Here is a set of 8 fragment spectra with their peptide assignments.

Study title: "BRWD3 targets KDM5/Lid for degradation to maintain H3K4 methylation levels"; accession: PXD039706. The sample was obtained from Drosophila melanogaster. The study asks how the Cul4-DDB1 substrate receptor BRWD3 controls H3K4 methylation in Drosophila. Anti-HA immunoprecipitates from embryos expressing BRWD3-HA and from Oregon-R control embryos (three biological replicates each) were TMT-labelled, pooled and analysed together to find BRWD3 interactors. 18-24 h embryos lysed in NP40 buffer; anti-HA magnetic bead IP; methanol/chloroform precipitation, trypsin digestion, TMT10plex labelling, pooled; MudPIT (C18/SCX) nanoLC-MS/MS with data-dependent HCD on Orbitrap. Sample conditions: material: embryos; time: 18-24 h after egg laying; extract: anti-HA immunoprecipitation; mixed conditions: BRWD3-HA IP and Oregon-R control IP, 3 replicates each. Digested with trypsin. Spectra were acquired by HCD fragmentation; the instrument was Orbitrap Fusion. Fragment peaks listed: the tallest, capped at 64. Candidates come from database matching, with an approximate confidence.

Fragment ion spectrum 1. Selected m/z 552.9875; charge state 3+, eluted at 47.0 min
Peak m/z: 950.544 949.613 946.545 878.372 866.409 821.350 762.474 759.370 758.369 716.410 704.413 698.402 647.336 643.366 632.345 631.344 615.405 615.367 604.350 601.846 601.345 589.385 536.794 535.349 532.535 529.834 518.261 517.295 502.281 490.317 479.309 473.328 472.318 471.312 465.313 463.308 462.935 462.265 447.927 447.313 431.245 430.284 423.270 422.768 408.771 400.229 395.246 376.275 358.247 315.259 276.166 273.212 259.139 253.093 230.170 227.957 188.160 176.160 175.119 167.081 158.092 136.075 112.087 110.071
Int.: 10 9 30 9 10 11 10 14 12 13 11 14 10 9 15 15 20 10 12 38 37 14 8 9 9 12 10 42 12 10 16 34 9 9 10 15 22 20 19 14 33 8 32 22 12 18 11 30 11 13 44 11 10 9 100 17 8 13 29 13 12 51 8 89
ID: [+229.1629]-GGSAITVHDVGGK[+229.1629] picked at isotope +1
Match probability: 99%
Annotated peaks: 110.07 [imm. H]; 230.17 [cleaved tag]; 376.28 [y1]; 431.25 [b3]; 462.27 [y7-NH3^2+]; 490.32 [y3]; 502.28 [b4]; 589.39 [y4]; 604.35 [y10-H2O^2+]; 615.37 [b5]; 698.40 [b6-H2O]; 704.41 [y5]; 716.41 [b6]

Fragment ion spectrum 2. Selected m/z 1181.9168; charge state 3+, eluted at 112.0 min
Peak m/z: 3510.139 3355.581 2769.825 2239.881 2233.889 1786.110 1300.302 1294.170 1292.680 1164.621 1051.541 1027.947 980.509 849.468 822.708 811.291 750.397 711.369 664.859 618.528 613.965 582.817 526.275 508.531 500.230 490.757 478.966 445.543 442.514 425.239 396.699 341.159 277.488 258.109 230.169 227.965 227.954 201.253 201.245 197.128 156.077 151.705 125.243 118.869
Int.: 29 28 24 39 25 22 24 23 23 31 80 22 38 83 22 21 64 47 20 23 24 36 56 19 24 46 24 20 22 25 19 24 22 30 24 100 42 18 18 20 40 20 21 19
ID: [+229.1629]-FQSSAVMALQEASEAYLVGLFEDTNLC[+57.0215]AIH
Match probability: 90%
Annotated peaks: 156.08 [y1]; 230.17 [cleaved tag]; 500.23 [y4]; 750.40 [b5]; 849.47 [b6]; 980.51 [b7]; 1051.54 [b8]; 1164.62 [b9]; 1292.68 [b10]

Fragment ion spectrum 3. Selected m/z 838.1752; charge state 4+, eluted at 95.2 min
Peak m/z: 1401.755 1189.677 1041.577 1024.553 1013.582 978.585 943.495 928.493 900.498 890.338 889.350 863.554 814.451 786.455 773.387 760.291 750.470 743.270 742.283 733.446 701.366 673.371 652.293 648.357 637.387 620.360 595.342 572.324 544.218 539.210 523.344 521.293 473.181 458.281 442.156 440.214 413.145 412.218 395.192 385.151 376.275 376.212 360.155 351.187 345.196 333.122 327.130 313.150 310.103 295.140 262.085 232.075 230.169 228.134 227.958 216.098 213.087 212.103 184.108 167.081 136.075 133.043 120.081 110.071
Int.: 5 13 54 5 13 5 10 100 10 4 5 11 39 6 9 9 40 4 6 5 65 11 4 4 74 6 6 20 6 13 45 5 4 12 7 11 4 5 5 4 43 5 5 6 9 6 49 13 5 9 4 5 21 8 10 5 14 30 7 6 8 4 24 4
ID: [+229.1629]-DINELNLPNTC[+57.0215]ATDFPDPNDLLNFK[+229.1629] picked at isotope +1
Match probability: 90%
Other contenders: [+229.1629]-DINELNLPN[+0.9840]TC[+57.0215]ATDFPDPNDLLNFK[+229.1629] 10%
Annotated peaks, assuming the first: 120.08 [imm. F]; 133.04 [imm. C(cam)]; 184.11 [int. PN-CO]; 212.10 [int. PN]; 213.09 [int. PD]; 216.10 [int. NT]; 228.13 [int. IN]; 230.17 [cleaved tag]; 232.08 [int. C[+57.0215]A]; 262.09 [int. TC[+57.0215]]; 295.14 [int. PNT-H2O]; 313.15 [int. PNT]; 327.13 [int. DPN]; 333.12 [int. TC[+57.0215]A]; 345.20 [b1]; 360.16 [int. DFP]; 376.28 [y1]; 440.21 [int. PNDL]; 442.16 [int. DPND]; 458.28 [b2]; 473.18 [int. PNTC[+57.0215]]; 523.34 [y2]; 539.21 [int. PDPND]; 544.22 [int. PNTC[+57.0215]A]; 572.32 [b3]; 595.34 [y8^2+]; 620.36 [y3-NH3]; 637.39 [y3]; 652.29 [int. PDPNDL]; 673.37 [a4]; 701.37 [b4]; 733.45 [y4-NH3]; 750.47 [y4]; 786.46 [a5]; 814.45 [b5]; 863.55 [y5]; 900.50 [a6]; 928.49 [b6]; 978.59 [y6]; 1013.58 [a7]; 1024.55 [b7-NH3]; 1041.58 [b7]; 1189.68 [y8]; 1401.76 [y10]

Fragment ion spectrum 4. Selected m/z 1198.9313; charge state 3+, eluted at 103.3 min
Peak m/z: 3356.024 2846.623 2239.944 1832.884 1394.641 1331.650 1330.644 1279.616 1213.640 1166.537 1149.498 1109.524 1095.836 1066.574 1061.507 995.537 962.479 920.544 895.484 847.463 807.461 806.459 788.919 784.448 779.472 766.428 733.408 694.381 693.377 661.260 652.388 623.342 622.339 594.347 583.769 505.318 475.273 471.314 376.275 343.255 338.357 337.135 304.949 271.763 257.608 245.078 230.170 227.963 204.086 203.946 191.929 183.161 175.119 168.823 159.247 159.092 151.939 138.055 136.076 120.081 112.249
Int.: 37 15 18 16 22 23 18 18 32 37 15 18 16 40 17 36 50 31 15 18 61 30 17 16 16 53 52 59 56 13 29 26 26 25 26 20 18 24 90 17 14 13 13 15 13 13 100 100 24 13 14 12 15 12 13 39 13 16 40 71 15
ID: [+229.1629]-LQFDNDM[+15.9949]GIDFVLNNGGWVFATQNFEK[+229.1629] picked at isotope +1
Match probability: 85%
Other contenders: [+229.1629]-LQFDNDM[+15.9949]GIDFVLNN[+0.9840]GGWVFATQNFEK[+229.1629] 10%
Annotated peaks, assuming the first: 120.08 [imm. F]; 159.09 [imm. W]; 230.17 [cleaved tag]; 343.26 [b1]; 376.28 [y1]; 471.31 [b2]; 505.32 [y2]; 652.39 [y3]; 733.41 [b4]; 766.43 [y4]; 962.48 [b6]; 995.54 [y6]; 1066.57 [y7]; 1109.52 [b7]; 1149.50 [b8-NH3]; 1166.54 [b8]; 1213.64 [y8]; 1279.62 [b9]; 1330.64 [b10-CH4SO]; 1331.65 [b10-CH4SO isotope]; 1394.64 [b10]

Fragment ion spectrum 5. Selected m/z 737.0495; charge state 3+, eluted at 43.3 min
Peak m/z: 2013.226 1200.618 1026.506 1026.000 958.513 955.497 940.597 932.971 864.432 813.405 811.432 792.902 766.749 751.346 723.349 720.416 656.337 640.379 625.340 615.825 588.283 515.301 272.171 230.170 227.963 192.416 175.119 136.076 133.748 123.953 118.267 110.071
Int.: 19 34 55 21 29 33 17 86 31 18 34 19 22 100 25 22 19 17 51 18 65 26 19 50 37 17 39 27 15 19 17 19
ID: [+229.1629]-DGGEYIQGQGPPRPQQPR
Match probability: 90%
Annotated peaks: 136.08 [imm. Y]; 175.12 [y1]; 230.17 [cleaved tag]; 272.17 [y2]; 588.28 [b4]; 625.34 [y5]; 723.35 [a5]; 751.35 [b5]; 792.90 [b13^2+]; 811.43 [y14^2+]; 864.43 [b6]; 932.97 [y17^2+]; 958.51 [y8-NH3]; 1200.62 [y11-NH3]

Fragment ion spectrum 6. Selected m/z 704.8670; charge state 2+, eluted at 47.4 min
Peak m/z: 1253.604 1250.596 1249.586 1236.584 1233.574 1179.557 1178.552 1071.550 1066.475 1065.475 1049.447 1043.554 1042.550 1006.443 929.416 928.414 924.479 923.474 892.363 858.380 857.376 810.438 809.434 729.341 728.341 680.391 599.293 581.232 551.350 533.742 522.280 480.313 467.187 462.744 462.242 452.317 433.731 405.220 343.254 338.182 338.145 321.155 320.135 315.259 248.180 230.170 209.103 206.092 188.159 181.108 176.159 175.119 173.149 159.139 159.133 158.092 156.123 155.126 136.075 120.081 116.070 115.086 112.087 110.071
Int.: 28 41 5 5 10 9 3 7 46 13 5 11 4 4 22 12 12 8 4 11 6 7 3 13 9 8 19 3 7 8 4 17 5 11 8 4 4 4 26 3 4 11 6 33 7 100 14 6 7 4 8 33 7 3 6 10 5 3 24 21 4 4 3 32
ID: [+229.1629]-IHAEEGGFYR picked at isotope +1
Match probability: 99%
Annotated peaks: 110.07 [imm. H]; 112.09 [imm. R-NH3]; 120.08 [imm. F]; 136.08 [imm. Y]; 158.09 [y1-NH3]; 175.12 [y1]; 181.11 [int. HA-CO]; 209.10 [int. HA]; 230.17 [cleaved tag]; 315.26 [a1]; 320.14 [int. HAE-H2O]; 321.16 [y2-NH3]; 338.15 [int. HAE]; 338.18 [y2]; 343.25 [b1]; 405.22 [b5^2+]; 433.73 [b6^2+]; 452.32 [a2]; 462.24 [b7^2+]; 462.74 [b7^2+ isotope]; 467.19 [int. HAEE]; 480.31 [b2]; 551.35 [b3]; 599.29 [y5]; 680.39 [b4]; 728.34 [y6]; 729.34 [y6 isotope]; 809.43 [b5]; 810.44 [b5 isotope]; 857.38 [y7]; 858.38 [y7 isotope]; 923.47 [b7]; 924.48 [b7 isotope]; 928.41 [y8]; 929.42 [y8 isotope]; 1065.48 [y9]; 1066.48 [y9 isotope]

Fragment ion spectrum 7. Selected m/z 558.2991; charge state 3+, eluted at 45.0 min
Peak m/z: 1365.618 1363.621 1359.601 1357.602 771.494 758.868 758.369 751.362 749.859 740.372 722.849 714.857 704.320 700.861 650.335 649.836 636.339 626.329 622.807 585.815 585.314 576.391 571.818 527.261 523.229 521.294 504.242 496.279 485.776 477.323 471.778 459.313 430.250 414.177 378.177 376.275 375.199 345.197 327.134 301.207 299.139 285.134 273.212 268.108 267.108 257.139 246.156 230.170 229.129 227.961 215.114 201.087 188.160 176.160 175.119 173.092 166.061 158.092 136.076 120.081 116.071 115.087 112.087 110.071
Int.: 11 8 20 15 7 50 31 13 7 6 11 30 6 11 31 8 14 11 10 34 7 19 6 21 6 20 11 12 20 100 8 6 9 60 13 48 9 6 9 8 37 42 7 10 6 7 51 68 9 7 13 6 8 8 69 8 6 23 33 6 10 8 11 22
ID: FHEIVNENNVTK[+229.1629]
Match probability: 99%
Annotated peaks: 110.07 [imm. H]; 120.08 [imm. F]; 230.17 [cleaved tag]; 257.14 [a2]; 285.13 [b2]; 376.28 [y1]; 414.18 [b3]; 459.31 [y2-H2O]; 477.32 [y2]; 527.26 [b4]; 576.39 [y3]; 626.33 [b5]; 740.37 [b6]

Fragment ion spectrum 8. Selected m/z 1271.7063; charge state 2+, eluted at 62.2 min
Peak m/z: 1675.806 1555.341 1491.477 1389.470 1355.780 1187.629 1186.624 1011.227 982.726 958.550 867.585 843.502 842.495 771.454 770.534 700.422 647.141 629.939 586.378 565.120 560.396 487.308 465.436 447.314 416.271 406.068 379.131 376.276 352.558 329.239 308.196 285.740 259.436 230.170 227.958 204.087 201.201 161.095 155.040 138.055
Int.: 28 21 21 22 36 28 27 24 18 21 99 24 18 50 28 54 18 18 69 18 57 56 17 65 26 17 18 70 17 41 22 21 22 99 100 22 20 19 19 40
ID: [+229.1629]-VSAVNAAGTGEPSDSTPPIIAK[+229.1629] picked at isotope +2
Match probability: 99%
Annotated peaks: 230.17 [cleaved tag]; 308.20 [int. PPI]; 329.24 [b1]; 376.28 [y1]; 416.27 [b2]; 447.31 [y2]; 487.31 [b3]; 560.40 [y3]; 586.38 [b4]; 700.42 [b5]; 770.53 [y5]; 771.45 [b6]; 842.50 [b7]; 843.50 [b7 isotope]; 867.59 [y6]; 1186.62 [b11]; 1187.63 [b11 isotope]